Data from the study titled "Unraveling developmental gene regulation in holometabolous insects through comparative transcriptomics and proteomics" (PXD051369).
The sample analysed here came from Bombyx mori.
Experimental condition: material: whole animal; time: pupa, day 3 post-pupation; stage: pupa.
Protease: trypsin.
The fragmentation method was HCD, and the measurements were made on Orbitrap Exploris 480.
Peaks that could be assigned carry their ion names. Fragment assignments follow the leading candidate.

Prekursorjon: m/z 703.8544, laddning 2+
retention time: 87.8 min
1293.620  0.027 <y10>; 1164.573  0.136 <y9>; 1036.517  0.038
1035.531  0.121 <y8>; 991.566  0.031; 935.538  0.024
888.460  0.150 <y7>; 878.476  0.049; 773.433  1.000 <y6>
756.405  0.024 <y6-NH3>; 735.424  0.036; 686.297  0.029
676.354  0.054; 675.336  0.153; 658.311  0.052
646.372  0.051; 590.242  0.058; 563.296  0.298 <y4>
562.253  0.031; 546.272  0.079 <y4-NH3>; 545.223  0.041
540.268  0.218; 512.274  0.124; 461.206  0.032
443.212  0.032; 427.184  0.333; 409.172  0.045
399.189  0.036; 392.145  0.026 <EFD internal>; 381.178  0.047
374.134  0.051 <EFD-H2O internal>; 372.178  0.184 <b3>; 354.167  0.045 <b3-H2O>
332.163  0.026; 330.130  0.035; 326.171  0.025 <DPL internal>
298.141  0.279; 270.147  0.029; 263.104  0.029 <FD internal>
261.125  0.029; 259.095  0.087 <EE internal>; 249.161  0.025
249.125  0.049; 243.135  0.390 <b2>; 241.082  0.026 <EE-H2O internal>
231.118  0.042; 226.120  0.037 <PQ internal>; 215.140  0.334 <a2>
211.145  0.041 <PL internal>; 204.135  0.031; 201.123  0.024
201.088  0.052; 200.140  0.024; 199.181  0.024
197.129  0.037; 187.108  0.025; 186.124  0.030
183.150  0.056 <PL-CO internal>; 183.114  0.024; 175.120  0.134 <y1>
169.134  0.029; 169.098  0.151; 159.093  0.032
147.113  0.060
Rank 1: IEEFDPLPQYR
Match probability: 50%
Alternatives: LEEFDPLPQYR - 50%
Leucine and isoleucine cannot be told apart here.